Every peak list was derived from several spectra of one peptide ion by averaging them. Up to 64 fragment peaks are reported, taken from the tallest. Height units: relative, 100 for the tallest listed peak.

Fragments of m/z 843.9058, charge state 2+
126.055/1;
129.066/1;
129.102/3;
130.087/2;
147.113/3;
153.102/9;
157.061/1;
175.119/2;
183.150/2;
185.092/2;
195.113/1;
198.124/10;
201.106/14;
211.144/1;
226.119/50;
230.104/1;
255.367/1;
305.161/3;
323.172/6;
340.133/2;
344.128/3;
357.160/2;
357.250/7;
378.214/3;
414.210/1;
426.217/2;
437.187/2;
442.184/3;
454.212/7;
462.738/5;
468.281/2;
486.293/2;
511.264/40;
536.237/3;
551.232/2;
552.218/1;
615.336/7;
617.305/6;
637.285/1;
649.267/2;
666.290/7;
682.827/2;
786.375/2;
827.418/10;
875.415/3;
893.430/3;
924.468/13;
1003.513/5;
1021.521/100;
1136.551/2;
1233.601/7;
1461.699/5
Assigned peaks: 147.113 [y1 +K], 357.250 [y3 +PI], 486.293 [y4 +E], 615.336 [y5 +E], 827.418 [y7 +PD], 414.210 [y7²⁺], 924.468 [y8 +P], 462.738 [y8²⁺], 1021.521 [y9 +P], 511.264 [y9²⁺], 1136.551 [y10 +D], 1233.601 [y11 +P], 617.305 [y11²⁺], 682.827 [y12²⁺ +M], 1461.699 [y13 +P], 226.119 [b2 +PQ], 323.172 [b3 +P], 454.212 [b4 +M], 666.290 [b6 +PD], 129.102 [y1-H2O], 130.087 [y1-NH3], 468.281 [y4-H2O], 1003.513 [y9-H2O], 786.375 [y14-H2O²⁺], 305.161 [b3-H2O], 437.187 [b4-NH3], 649.267 [b6-NH3], 198.124 [a2], 426.217 [a4], 183.150 [internal PI-CO], 195.113 [internal PP], 211.144 [internal PI], 344.128 [internal MPD], 357.160 [internal QPM], 536.237 [internal PPPDE]
Plausible peptides: {"PQPMPDPPPDEEPIK": "99%"}
Elemental formula: C75H115N17O25S; Monoisotopic mass: 1685.7971 Da; Explained intensity: 86%; Bonds covered: 11 of 14; Protein match: Protein YnaL (ynaL, P0DPO3); Protein's organism: Escherichia coli

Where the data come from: The sample material stems from Escherichia coli. Note that fragmentation was by HCD.